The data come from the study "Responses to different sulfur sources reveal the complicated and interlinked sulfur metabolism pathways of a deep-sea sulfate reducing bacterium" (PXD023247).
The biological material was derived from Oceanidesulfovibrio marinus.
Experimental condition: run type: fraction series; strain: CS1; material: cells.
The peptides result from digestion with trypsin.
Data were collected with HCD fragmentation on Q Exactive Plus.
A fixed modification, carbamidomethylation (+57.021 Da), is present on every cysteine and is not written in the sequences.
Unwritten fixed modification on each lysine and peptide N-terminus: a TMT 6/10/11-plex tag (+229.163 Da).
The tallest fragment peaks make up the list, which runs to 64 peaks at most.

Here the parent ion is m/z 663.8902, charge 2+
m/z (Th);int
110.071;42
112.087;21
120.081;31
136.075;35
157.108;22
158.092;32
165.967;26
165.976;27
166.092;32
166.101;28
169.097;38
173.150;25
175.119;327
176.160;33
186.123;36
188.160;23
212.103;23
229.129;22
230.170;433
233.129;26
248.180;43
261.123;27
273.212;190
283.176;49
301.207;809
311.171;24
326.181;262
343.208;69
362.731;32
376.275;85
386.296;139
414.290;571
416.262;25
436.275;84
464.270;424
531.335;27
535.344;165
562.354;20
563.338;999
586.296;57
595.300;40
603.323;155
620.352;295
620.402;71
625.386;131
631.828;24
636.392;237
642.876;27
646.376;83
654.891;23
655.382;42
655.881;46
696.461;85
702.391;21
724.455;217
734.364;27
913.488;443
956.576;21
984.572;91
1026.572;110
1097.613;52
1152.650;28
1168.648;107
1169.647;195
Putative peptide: ALPNVPYPAR, probability 99%
Mods: only the fixed ones
Monoisotopic mass: 1325.7659 Da
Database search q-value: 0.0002
Protein's organism: Oceanidesulfovibrio marinus
Residues whose order the peaks leave open: P3-N4, P6-Y7, P8-A9
What each peak is:
  175.119 y1
  343.208 y3
  603.323 y5
  702.391 y6
  913.488 y8
  1026.572 y9
  301.207 b1
  414.290 b2
  625.386 b4
  724.455 b5
  984.572 b7
  1152.650 b9
  157.108 y1-H2O
  158.092 y1-NH3
  229.129 y2-NH3
  326.181 y3-NH3
  586.296 y5-NH3
  273.212 a1
  386.296 a2
  696.461 a5
  956.576 a7
  655.382 prec-NH3++
  169.097 internal PA
  212.103 internal PN
  233.129 internal PY-CO
  261.123 internal PY
  311.171 internal PNV
  112.087 immonium R-NH3
  136.075 immonium Y
  230.170 tag ion
  655.881 prec-NH3++ M+1